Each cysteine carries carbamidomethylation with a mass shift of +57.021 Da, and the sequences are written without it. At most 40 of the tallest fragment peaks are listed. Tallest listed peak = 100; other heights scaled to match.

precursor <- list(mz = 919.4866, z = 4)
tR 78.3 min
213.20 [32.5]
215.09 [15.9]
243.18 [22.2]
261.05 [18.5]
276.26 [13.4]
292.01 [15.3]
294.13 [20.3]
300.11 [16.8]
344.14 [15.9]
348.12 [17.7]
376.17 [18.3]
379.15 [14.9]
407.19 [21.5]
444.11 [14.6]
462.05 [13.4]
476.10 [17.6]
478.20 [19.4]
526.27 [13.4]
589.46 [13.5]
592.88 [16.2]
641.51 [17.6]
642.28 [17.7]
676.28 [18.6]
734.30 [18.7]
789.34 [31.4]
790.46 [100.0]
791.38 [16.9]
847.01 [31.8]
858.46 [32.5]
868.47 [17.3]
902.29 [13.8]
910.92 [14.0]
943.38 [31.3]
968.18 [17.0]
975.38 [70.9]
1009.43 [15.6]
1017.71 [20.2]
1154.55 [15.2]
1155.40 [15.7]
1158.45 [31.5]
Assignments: 294.13 = y2 | 407.19 = y3 | 478.20 = y4 | 975.38 = y18++ | 243.18 = b2 | 300.11 = b3 | 642.28 = b12++ | 1017.71 = b19++ | 526.27 = b5-H2O | 215.09 = a2
Candidates, best first:
  ELGMLTRPLGDVIAFLPPLASTAEELSEM(+15.99)VAIM(+15.99)K	80%
  ELGM(+15.99)LTRPLGDVIAFLPPLASTAEELSEMVAIM(+15.99)K	10%
The site of the modification is ambiguous.
Protein's organism: Bacillus subtilis

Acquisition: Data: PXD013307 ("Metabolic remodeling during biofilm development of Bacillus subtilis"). Organism: Bacillus subtilis subsp. subtilis NCIB 3610 = ATCC 6051 = DSM 10. Conditions of this sample: strain: NCIB 3610; material: pellicle biofilm cells; time: 32 h. Proteolysis: trypsin. Ions fragmented via HCD. Fragment masses are of low resolution, good to about 0.5 m/z.